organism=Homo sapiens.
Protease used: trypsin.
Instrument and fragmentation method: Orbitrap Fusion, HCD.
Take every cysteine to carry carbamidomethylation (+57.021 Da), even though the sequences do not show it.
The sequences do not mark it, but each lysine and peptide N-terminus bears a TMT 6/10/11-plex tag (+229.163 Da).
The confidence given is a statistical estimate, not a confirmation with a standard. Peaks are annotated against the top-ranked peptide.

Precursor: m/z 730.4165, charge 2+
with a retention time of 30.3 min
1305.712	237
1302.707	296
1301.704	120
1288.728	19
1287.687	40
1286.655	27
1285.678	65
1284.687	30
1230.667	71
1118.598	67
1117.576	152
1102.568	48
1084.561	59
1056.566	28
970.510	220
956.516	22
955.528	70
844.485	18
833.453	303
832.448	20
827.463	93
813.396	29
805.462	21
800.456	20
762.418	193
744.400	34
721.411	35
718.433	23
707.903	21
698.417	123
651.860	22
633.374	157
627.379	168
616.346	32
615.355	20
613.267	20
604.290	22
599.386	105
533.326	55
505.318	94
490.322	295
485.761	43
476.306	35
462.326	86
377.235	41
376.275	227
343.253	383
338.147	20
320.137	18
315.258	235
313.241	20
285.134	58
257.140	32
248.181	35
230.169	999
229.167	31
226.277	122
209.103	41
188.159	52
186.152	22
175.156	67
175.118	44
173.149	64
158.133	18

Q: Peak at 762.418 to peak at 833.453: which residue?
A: Difference 71.035, in line with alanine (A) (residue mass 71.037).

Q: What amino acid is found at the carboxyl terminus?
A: Lysine [K].

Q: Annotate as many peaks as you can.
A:
y1	376.28
y2	505.32
y3	633.37
y4	762.42
y5	833.45
y6	970.51
y6++	485.76
y7	1117.58
b1	343.25
b2	490.32
b3	627.38
b4	698.42
b5	827.46
b7	1084.56
y3-NH3	616.35
y4-H2O	744.40
a1	315.26
a2	462.33
a3	599.39
a7	1056.57
p-H2O++	721.41
internal-HA	209.10
internal-FH-CO	257.14
internal-FH	285.13
internal-HAE-H2O	320.14
internal-HAE	338.15
cleaved tag	230.17

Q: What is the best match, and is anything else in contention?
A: LFHAEQEK - 99%

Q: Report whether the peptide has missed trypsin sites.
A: No missed cleavages.

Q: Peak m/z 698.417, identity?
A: mz=698.417; ion=b4; description=the first 4 residues (LFHA), charge 1+

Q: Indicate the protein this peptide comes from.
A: Inositol 1,4,5-trisphosphate-gated calcium channel ITPR1 (ITPR1, Q14643), residues 242 to 249 (shared; other genes: 2).

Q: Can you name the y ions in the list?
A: y1, y2, y3, y4, y5, y6 and y7.